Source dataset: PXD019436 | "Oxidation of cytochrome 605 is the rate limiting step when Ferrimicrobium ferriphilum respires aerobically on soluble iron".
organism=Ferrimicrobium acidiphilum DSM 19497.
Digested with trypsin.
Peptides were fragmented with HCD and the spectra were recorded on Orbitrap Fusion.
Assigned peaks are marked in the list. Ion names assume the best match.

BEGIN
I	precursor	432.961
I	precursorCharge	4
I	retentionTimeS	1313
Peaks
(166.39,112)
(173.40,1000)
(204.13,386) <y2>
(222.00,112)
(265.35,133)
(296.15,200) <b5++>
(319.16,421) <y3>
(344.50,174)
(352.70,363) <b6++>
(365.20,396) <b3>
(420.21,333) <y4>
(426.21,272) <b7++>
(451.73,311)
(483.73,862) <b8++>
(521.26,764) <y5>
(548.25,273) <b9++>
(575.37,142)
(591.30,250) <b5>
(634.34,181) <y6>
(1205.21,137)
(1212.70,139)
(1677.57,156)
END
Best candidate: ARHPELM[Oxidation]DEITTN[Deamidated]GK
Reliability: confident
Modified residues: oxidation on M7 and deamidation on N13; Chemical formula: C71H117N21O27S; Explained intensity: 66%; Bonds covered: 10 of 14; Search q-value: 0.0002; From protein: ATP synthase subunit alpha (atpA, A0A0D8FX63); Position in protein: 470-484; Observed mass: 1727.815 Da; Residues whose order the peaks leave open: A1-H3, P4-E5, G14-K15